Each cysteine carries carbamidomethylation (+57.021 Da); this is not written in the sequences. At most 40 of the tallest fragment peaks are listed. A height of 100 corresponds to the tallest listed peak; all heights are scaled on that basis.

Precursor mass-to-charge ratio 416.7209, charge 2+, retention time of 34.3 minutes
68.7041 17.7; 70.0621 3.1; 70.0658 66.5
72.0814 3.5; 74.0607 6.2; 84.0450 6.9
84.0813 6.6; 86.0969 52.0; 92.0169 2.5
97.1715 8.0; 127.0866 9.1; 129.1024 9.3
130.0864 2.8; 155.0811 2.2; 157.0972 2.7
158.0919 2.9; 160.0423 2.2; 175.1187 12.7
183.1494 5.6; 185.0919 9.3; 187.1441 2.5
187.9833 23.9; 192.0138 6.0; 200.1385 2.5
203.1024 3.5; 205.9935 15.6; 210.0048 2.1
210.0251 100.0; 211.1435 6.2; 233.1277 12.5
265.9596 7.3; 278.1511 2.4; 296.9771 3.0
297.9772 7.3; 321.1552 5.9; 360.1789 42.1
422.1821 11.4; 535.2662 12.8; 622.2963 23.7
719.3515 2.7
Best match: LPSLSCR
Certainty: 98%
Alternative assignments: none
Monoisotopic mass: 831.4273 Da | Precursor mass error: -0.0 ppm | Bonds covered: 5 of 6 | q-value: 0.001 | Measured neutral mass: 831.427 Da | Specificity: one end was not made by the enzyme
Identified fragments: imm P 70.0658; imm L/I 86.0969; int(PS-CO) 157.0972; y1-NH3 158.0919; y1 175.1187; a2 183.1494; int(PS) 185.0919; b2 211.1435; y6^2+ 360.1789; y3 422.1821; y4 535.2662; y5 622.2963; y6 719.3515

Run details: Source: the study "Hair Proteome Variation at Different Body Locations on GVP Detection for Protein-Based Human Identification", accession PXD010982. Derived from Homo sapiens. Sample conditions: material: hair. Peptides were generated by digestion with trypsin. Spectra from Q Exactive, fragmentation method HCD.